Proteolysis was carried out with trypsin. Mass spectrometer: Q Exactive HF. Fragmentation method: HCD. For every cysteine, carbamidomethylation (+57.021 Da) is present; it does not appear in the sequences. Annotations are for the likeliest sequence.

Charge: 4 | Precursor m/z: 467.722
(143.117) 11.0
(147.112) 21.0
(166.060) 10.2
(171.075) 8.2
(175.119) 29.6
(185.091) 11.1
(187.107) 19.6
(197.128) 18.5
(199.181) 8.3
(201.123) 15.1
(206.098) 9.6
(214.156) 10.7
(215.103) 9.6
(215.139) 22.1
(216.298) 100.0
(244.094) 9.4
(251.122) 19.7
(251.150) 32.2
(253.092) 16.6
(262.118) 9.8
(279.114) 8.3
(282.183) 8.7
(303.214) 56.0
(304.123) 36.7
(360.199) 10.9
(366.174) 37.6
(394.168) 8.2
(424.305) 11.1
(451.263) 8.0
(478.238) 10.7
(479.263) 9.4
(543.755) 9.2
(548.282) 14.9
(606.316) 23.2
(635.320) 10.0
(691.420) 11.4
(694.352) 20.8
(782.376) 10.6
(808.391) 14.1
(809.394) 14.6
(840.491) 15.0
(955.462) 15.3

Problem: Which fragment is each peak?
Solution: y1 (175.119), b2 (251.150), y2 (303.214), b3 (366.174), a4 (451.263), y7²⁺ (478.238), b4 (479.263), y8²⁺ (543.755), b5-H2O (548.282), b6-H2O (635.320), y5 (694.352), b7 (782.376), y6 (808.391), y6 M+1 (809.394), y7 (955.462)

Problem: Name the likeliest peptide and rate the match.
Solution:
#1 IHDLSSEMFNEFDKR, probability 99%